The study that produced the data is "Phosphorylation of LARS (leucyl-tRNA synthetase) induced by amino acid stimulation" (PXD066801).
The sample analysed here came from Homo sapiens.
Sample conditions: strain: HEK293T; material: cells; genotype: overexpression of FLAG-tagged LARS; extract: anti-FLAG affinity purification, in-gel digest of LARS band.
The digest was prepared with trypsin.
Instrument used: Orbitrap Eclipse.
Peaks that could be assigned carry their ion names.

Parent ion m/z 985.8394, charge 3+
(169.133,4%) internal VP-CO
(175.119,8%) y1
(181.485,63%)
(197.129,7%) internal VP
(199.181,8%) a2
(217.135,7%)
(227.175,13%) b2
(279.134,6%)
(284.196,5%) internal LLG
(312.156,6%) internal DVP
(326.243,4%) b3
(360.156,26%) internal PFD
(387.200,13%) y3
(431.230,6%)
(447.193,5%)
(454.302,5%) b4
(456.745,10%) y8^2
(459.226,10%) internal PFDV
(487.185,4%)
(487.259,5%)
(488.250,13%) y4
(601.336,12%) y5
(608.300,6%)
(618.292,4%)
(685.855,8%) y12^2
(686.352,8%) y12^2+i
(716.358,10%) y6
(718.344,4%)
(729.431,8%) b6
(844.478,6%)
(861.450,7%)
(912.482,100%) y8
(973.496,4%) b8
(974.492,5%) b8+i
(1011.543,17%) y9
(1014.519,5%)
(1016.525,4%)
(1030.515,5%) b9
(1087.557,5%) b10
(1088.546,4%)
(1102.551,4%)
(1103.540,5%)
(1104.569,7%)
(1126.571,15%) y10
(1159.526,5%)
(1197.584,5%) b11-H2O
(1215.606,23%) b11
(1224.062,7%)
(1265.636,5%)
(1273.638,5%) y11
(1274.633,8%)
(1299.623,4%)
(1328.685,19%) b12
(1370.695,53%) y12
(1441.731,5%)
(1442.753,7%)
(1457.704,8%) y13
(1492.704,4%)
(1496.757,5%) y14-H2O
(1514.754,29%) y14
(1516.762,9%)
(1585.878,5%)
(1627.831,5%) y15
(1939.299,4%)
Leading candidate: LLVQFQDEGGQLLGSPFDVPVDITPDR - 0.99
Modified residues: none
Calculated monoisotopic mass: 2954.5026 Da
Precursor mass error: -2.1 ppm
Explained intensity: 69%
Bond coverage: 21 of 26
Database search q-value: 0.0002
Protein match: Notchless protein homolog 1 (NLE1, Q9NVX2)
Residues whose order the peaks leave open: F5-Q6, D7-E8, P20-V21, P25-D26